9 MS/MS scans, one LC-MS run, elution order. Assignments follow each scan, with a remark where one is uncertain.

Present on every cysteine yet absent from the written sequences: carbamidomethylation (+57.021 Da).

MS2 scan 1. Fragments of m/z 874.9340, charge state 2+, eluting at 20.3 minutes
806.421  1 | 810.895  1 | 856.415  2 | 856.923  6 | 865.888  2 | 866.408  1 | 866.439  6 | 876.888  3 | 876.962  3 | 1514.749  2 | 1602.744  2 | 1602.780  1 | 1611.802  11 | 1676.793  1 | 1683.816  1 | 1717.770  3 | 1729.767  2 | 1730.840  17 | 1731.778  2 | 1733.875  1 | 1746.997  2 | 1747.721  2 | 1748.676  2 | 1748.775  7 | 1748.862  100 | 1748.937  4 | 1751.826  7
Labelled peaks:
1514.749	y14
1611.802	y15 +P
1602.744	b15
866.408	prec-NH3 2+
1748.862	prec
Possible peptides: {"HPN(deam)GQQTTIGTSEHLK": "less likely, 25%", "HPNGQQ(deam)TTIGTSEHLK": "less likely, 10%", "HPNGQ(deam)QTTIGTSEHLK": "less likely, 10%"}
The doubt is over which residue is modified.

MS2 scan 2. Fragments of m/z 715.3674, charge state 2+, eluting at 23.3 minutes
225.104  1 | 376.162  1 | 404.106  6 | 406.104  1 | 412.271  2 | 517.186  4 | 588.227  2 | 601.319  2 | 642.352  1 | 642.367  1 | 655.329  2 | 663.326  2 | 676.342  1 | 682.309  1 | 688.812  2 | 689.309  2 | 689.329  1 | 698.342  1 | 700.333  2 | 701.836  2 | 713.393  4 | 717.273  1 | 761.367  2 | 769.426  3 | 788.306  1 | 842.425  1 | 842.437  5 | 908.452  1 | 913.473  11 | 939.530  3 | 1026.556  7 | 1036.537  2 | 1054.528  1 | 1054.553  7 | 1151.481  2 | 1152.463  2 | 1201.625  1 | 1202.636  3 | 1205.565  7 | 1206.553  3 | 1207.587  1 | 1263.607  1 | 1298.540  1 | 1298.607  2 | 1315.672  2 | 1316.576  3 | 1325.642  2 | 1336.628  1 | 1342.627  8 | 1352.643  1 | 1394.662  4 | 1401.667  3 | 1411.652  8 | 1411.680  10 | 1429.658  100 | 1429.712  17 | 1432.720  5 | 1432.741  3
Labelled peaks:
412.271	y3 +HKK
769.426	y6 +IED
939.530	y8 +GI
1054.553	y9 +N(deam)
1201.625	y10 +F
601.319	y10 2+
1315.672	y11 +N
376.162	b3 +NNF
1036.537	y9-H2O
1429.712	prec
Possible peptides: {"NNFN(deam)GIIEDHKK": "more likely than not, 75%"}

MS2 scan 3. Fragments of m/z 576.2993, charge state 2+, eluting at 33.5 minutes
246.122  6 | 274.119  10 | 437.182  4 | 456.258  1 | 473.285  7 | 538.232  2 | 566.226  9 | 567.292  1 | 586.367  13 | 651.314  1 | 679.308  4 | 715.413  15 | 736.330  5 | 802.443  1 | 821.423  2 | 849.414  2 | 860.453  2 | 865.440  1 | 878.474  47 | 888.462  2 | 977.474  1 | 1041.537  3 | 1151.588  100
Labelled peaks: none
Possible peptides: no confident match

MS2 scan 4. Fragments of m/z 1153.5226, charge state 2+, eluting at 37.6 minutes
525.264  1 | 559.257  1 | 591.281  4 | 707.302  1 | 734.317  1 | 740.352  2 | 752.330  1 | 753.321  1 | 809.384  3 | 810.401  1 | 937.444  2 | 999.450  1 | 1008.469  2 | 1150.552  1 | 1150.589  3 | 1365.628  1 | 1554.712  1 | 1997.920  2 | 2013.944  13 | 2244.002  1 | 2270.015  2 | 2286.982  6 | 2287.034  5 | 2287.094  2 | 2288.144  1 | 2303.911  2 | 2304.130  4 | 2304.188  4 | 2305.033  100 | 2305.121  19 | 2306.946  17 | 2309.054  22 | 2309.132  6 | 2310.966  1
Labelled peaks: none
Possible peptides: none found

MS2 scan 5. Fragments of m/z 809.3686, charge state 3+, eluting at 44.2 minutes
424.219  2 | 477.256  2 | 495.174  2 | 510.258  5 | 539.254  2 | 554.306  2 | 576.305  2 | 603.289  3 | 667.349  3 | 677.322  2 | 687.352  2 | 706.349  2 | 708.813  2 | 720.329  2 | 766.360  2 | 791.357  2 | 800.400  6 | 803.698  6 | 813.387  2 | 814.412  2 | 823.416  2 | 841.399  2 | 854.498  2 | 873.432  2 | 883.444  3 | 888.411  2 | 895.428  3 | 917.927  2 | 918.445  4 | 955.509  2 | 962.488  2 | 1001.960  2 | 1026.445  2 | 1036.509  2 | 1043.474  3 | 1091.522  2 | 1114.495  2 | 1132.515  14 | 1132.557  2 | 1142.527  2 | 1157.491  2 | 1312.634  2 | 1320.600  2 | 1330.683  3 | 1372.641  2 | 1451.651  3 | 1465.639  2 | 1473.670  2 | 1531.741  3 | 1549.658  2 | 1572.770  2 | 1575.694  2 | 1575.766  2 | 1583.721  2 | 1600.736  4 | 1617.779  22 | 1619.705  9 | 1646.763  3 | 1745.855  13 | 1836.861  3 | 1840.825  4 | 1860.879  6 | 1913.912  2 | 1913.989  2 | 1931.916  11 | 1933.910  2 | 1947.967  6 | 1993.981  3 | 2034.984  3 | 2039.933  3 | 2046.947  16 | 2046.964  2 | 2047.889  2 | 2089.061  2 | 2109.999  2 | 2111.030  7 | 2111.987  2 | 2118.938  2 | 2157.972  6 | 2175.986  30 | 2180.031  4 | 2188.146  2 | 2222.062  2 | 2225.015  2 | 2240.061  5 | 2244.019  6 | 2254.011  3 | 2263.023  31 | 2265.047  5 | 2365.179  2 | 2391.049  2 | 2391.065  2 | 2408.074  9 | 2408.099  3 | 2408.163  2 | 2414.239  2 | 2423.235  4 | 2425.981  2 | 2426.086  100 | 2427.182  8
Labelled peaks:
424.219	y3 +NYK
539.254	y4 +D
667.349	y5 +K
814.412	y6 +F
1745.855	y14
873.432	y14 2+
1860.879	y15 +D
1931.916	y16 +A
2046.947	y17 +D
2175.986	y18 +E
2263.023	y19 +S
495.174	b4
1913.912	y16-H2O
2157.972	y18-H2O
803.698	prec-NH3 3+
2426.086	prec
Possible peptides: {"YSEDADVDRELN(deam)GFFKDNYK": "highly likely, 85%"}

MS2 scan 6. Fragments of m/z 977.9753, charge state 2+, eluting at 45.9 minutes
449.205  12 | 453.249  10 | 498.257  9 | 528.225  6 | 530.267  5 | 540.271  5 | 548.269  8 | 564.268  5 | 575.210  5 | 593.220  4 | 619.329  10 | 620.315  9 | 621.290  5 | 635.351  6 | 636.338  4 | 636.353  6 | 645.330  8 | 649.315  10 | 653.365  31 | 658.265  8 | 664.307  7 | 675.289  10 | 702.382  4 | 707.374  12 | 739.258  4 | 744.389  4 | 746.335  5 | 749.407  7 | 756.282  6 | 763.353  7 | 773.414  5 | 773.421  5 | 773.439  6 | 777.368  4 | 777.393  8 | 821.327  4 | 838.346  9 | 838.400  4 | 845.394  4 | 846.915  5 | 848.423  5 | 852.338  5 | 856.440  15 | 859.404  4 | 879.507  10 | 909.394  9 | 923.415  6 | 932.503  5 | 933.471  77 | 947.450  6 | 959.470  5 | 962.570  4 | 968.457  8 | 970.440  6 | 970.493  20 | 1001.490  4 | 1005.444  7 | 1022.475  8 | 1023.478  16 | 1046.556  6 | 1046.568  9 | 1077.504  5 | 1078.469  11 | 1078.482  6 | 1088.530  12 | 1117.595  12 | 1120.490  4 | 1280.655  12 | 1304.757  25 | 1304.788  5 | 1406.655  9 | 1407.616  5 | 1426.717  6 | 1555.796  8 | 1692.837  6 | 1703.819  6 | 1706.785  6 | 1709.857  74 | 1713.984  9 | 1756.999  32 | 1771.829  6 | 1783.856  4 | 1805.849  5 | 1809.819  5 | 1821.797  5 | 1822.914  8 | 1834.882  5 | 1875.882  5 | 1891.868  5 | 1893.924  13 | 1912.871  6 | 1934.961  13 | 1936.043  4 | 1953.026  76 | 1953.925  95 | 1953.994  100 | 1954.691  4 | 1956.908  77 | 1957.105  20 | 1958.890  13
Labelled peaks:
707.374	y6
933.471	y8 +PQ(deam)
1046.556	y9 +L
1117.595	y10 +A
1280.655	y11 +Y
1555.796	y13 +QF
1709.857	y15 +PG
528.225	b5
675.289	b6 +F
909.394	b8 +YA
1022.475	b9 +L
1692.837	y15-NH3
846.915	y15-NH3 2+
658.265	b6-NH3
821.327	b7-NH3
1005.444	b9-NH3
664.307	internal PGQFYA
Possible peptides: {"MNPGQFYALPQ(deam)SPQTFK": "highly likely, 95%"}

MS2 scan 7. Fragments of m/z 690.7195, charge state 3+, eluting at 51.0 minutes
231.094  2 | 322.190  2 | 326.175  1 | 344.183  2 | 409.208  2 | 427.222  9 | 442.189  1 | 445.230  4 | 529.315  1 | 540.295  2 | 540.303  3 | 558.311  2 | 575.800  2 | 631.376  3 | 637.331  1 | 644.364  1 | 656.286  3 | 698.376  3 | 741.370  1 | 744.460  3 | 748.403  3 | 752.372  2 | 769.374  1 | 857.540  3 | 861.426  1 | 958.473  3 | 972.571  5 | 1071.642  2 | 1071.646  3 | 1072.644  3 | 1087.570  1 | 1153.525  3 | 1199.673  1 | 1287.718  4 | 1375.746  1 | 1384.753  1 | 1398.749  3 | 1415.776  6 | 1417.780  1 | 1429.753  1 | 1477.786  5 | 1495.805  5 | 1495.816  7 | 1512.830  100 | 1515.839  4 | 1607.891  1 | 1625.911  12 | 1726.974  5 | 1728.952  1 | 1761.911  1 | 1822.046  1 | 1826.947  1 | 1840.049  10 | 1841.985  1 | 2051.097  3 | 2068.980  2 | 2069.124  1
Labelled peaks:
631.376	y5
744.460	y6 +L
857.540	y7 +L
972.571	y8 +D
1071.642	y9 +V
1287.718	y11 +SQ(deam)
644.364	y11 2+
1415.776	y12 +Q
1512.830	y13 +P
1625.911	y14 +I
1726.974	y15 +T
1840.049	y16 +I
231.094	b2 +TE
344.183	b3 +I
445.230	b4 +T
558.311	b5 +I
1398.749	y12-NH3
1495.805	y13-NH3
748.403	y13-NH3 2+
1607.891	y14-H2O
1822.046	y16-H2O
326.175	b3-H2O
427.222	b4-H2O
540.303	b5-H2O
656.286	internal PQSQ(deam)VD
Possible peptides: {"TEITIPQSQ(deam)VDLLNELKK": "highly likely, 95%"}

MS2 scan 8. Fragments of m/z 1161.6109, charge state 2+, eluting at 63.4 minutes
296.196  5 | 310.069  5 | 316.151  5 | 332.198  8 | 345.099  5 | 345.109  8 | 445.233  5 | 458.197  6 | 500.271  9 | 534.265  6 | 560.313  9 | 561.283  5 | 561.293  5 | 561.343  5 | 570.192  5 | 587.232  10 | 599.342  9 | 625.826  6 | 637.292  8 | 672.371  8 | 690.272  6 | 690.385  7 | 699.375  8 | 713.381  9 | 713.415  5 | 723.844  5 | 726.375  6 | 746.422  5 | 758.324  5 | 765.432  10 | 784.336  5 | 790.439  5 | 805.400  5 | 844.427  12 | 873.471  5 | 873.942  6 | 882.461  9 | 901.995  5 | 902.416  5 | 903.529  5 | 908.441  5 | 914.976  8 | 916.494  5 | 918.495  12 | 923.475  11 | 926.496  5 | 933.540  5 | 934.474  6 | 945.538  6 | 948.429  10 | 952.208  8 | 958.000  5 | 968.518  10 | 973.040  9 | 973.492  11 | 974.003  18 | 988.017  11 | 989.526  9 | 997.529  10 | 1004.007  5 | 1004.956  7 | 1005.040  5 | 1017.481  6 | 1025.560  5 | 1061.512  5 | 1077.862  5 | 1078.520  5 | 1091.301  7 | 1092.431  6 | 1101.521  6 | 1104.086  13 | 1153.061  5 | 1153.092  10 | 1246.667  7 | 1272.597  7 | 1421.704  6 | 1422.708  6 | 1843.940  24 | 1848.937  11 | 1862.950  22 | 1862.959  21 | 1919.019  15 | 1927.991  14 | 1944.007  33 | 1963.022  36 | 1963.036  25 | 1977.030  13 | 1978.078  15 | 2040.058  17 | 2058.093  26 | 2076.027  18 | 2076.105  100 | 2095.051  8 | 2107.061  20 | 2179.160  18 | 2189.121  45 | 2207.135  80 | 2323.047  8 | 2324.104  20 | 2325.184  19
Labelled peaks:
560.313	y5
873.471	y8 +VVD
500.271	b5
599.342	b6 +V
713.381	b7 +N
1862.959	b18
296.196	b3-H2O
923.475	b18-NH3 2+
1944.007	b19-H2O
2058.093	b20-NH3
2189.121	b21-NH3
Possible peptides: {"VTIADVNQSNGVIHVVDTVLMP picked at isotope +1": "less likely, 20%", "VTIADVNQSN(deam)GVIHVVDTVLMP": "less likely, 20%", "VTIADVNQ(deam)SNGVIHVVDTVLMP": "less likely, 5%"}

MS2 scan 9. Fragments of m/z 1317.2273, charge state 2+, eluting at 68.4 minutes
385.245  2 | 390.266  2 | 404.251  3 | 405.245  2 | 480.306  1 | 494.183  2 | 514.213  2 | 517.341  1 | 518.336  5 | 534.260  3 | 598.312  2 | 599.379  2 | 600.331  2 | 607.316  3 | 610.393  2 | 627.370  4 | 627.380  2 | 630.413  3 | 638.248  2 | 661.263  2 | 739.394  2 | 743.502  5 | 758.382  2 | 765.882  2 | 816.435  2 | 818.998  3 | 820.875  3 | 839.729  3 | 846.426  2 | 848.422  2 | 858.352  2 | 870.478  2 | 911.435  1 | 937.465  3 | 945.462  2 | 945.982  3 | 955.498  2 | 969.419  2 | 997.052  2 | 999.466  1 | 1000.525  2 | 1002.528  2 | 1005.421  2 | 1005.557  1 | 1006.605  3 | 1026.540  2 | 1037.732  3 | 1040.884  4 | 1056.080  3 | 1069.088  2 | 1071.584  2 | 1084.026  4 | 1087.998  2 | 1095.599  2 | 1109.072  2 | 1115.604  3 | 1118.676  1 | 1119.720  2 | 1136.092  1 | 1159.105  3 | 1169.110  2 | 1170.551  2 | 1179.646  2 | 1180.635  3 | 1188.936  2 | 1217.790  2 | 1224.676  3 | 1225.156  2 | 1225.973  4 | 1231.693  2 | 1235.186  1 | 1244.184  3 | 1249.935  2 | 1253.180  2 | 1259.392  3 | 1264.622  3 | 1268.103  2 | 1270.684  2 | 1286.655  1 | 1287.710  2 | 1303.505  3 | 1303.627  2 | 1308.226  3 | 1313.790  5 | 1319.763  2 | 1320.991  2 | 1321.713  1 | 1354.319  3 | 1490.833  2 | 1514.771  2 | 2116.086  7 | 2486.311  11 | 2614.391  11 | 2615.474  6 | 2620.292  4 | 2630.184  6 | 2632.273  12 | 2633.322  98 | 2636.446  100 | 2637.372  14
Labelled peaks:
404.251	y3 +KEK
517.341	y4 +I
630.413	y5 +I
743.502	y6 +L
1118.676	y9 +LFD
1224.676	y20 2+
385.245	b4
627.370	b6 +LE
1264.622	b11
1514.771	b13 +HI
945.462	b16 2+ +LFD
2116.086	b18 +LI
2486.311	b21 +IKE
1115.604	y18-H2O 2+
1159.105	y19-H2O 2+
599.379	a6
1308.226	prec-NH3 2+
Possible peptides: {"AIISLENEEHQHILFDLIIKEK picked at isotope +1": "highly likely, 85%"}

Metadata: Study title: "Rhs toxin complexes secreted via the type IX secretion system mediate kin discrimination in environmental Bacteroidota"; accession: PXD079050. Derived from Chryseobacterium nematophagum. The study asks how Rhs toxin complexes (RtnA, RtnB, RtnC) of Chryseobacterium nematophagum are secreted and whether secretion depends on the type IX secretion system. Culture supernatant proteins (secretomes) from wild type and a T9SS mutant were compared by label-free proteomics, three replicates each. Sample conditions: material: culture supernatant (secreted proteins); time: overnight culture; extract: TCA precipitation. For digestion, trypsin was used. The instrument used was timsTOF HT.